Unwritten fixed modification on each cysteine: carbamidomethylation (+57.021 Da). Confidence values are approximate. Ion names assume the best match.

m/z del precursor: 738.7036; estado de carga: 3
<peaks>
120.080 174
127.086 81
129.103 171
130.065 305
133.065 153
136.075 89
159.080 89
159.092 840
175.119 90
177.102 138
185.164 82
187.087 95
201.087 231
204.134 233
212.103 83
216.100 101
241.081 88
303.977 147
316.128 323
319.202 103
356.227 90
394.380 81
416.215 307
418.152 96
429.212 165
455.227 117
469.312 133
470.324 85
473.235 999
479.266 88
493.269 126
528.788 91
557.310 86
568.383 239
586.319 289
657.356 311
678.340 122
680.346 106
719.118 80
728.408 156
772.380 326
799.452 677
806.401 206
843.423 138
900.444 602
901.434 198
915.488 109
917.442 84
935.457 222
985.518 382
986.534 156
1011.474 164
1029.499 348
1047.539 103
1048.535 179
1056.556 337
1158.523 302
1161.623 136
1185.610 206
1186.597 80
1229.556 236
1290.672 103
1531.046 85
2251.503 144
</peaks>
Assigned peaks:
  120.080 b3-H2O 2+
  129.103 y1-H2O
  159.092 immonium W
  201.087 AE internal
  204.134 y2
  356.227 b4
  416.215 y4
  418.152 CAW internal
  455.227 y5-H2O
  469.312 b5
  473.235 y5
  493.269 b9 2+
  528.788 b10 2+
  568.383 b6
  586.319 y6
  657.356 y7
  728.408 b7
  772.380 y8
  799.452 b8
  843.423 y9
  900.444 y10
  985.518 b9
  1011.474 y11-H2O
  1029.499 y11
  1056.556 b10
  1158.523 y12
  1185.610 b11
  1229.556 y13
Proposed peptides:
1. KGAVLVCAWAEEGADALGPDGK | 99%
Modifications: only the fixed ones; Formula: C96H152N26O32S; Precursor error: +4.6 ppm; Backbone bonds with an ion: 16 of 21; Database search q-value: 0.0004; Taxon: Homo sapiens; Stretches of unproven order: K1-V4, P19-D20, G21-K22
Probable second peptide in the scan: WELLQQVDTSTR, 2+, precursor 738.38. Ions: y1 175.119, b2 316.128, b3 429.212, y6 678.340, y7 806.401, y9 1047.539

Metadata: The sample was obtained from Homo sapiens. The protein sample was treated with trypsin for digestion. Fragment spectra were generated by HCD and measured on Q Exactive.